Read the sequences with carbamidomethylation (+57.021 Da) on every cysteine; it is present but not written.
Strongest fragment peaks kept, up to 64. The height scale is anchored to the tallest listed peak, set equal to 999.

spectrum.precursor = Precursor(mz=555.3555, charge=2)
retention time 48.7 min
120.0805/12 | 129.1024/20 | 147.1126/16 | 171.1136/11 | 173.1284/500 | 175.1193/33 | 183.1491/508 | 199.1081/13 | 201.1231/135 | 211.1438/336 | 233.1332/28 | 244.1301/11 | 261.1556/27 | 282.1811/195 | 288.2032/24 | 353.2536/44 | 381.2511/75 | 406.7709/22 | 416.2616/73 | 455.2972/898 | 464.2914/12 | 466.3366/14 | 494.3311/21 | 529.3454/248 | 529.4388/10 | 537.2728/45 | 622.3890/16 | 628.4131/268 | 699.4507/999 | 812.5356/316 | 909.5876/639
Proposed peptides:
  TVPLAVLQLR (almost certain)
Modifications: none
Molecular formula: C51H92N14O13
Error: -0.3 ppm
Order not shown by the fragments: T1-V2
Fragment assignments:
120.0805/12 ? | 129.1024/20 ? | 147.1126/16 ? | 171.1136/11 internal-AV | 173.1284/500 a2 | 175.1193/33 y1 | 183.1491/508 internal-PL-CO | 199.1081/13 ? | 201.1231/135 b2 | 211.1438/336 internal-PL | 233.1332/28 ? | 244.1301/11 ? | 261.1556/27 ? | 282.1811/195 internal-PLA | 288.2032/24 y2 | 353.2536/44 ? | 381.2511/75 internal-VPLA | 406.7709/22 y7^2 | 416.2616/73 y3 | 455.2972/898 y8^2 | 464.2914/12 b5-H2O | 466.3366/14 ? | 494.3311/21 internal-PLAVL | 529.3454/248 y4 | 529.4388/10 ? | 537.2728/45 ? | 622.3890/16 internal-PLAVLQ | 628.4131/268 y5 | 699.4507/999 y6 | 812.5356/316 y7 | 909.5876/639 y8

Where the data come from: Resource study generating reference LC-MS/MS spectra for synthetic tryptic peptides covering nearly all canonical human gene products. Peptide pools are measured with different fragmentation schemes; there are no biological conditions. Sample conditions: run type: standard. Method used for fragmentation: HCD. No biological sample was used; the peptides were synthesised.